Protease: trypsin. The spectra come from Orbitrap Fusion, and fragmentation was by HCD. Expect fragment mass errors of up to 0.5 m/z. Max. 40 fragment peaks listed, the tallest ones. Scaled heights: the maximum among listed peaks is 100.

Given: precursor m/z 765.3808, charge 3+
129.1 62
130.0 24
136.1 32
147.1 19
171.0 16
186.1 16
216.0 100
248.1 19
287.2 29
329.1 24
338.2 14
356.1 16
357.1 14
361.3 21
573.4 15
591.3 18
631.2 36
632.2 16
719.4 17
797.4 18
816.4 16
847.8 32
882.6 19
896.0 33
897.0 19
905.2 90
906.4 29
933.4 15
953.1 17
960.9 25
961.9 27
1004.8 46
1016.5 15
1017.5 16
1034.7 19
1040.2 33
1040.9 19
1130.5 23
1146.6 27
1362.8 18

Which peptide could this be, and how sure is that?
TNASLNTCQSQLQSVKDDLTK [very strong, 99%]

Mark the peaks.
{"y1-H2O": 129.1, "y1": 147.1, "b2": 216.0, "y2": 248.1, "b3": 287.2, "b4-H2O": 356.1, "y3": 361.3, "y5": 591.3, "b12²⁺": 631.2, "y6": 719.4, "y14²⁺": 797.4, "y15²⁺": 847.8, "b9": 933.4, "y17²⁺": 960.9, "y18²⁺": 1004.8, "y9-NH3": 1016.5, "y19²⁺": 1040.2, "b11-H2O": 1130.5, "y10": 1146.6}

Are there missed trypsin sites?
1 (after K16).

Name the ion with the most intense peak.
m/z 216.0 corresponds to b2, i.e. the first 2 residues (TN), charge 1+.

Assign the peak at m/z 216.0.
m/z 216.0 represents b2, namely the first 2 residues (TN), charge 1+.

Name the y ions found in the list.
y1, y2, y3, y5, y6, y10, y14, y15, y17, y18 and y19.